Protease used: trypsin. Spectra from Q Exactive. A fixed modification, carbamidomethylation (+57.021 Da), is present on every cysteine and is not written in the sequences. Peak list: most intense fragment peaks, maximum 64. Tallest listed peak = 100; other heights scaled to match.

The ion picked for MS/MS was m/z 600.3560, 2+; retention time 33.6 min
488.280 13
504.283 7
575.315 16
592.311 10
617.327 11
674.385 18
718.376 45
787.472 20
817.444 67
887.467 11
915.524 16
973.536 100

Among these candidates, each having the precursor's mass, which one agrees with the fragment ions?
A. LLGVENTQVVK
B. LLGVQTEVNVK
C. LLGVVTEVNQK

Option C: LLGVVTEVNQK. Per candidate, the matched b and y ions number 2 for A, 2 for B and 5 for C.

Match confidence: very high, 99%
Marked peaks: y4 (488.280); y5 (617.327); y6 (718.376); y7 (817.444); y9 (973.536)